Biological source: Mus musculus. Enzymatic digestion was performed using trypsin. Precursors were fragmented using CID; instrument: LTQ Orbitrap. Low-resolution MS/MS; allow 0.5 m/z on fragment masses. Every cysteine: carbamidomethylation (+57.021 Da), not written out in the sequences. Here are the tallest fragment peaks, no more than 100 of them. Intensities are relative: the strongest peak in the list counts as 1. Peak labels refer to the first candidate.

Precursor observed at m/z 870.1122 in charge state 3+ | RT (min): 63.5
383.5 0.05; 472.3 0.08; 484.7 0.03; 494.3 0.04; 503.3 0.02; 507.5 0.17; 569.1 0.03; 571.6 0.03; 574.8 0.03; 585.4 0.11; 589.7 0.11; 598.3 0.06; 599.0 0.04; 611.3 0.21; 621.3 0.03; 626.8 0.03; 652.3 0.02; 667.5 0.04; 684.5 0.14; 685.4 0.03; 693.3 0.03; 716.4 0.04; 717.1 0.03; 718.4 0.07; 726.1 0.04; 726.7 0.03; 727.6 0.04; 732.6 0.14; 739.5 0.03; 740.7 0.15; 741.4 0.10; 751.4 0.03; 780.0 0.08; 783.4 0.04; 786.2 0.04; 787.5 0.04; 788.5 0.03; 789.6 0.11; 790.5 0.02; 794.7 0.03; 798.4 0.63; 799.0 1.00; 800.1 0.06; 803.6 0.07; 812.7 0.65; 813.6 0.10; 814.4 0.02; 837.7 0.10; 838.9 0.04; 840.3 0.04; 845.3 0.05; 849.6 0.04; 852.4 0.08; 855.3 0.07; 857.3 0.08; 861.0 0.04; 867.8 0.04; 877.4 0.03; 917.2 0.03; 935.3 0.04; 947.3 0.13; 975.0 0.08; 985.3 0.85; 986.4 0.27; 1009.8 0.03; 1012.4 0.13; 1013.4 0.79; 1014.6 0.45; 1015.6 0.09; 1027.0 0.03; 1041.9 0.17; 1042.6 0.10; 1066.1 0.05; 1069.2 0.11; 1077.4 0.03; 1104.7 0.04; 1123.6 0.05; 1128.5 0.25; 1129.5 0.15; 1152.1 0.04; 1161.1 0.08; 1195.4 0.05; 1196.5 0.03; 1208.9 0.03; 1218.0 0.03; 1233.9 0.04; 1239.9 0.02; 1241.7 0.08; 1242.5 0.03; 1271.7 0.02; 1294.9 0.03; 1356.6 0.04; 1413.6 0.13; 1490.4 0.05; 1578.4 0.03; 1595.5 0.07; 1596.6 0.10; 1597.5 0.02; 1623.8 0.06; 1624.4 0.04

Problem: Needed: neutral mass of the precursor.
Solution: Computed: 2607.315 Da. Method: (m/z − 1.00728) × 3.

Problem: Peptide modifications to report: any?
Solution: No reportable modification.

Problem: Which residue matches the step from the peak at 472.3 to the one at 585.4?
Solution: Observed difference: 113.1. Matching residue: leucine or isoleucine (L/I). Residue mass: 113.1.

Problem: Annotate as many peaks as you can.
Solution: y4 472.3; y5 585.4; y6 716.4; y9 1013.4; y9^2+ 507.5; y10 1128.5; y11 1241.7; y11^2+ 621.3; y12 1356.6; y13 1413.6; y15 1623.8; y15^2+ 812.7; b6 786.2; b7 857.3; b8 985.3; b10 1195.4; b11^2+ 626.8; b12^2+ 684.5; b13^2+ 740.7; b14^2+ 798.4; b17^2+ 947.3; b18^2+ 1012.4; b21^2+ 1161.1; y20^2+ or b19^2+ 1069.2; b8 M+1 986.4; y9 M+1 1014.6; y10 M+1 1129.5; b10 M+1 1196.5; y11 M+1 1242.5

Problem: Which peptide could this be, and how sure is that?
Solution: WREGEQAQPLGDLDPEAMLAILR (confident, 99%)

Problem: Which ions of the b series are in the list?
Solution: b6, b7, b8, b10, b11, b12, b13, b14, b17, b18 and b21.

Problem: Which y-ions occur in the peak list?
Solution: y4, y5, y6, y9, y10, y11, y12, y13 and y15.

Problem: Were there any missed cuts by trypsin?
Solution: Yes: after R2 (1 in all).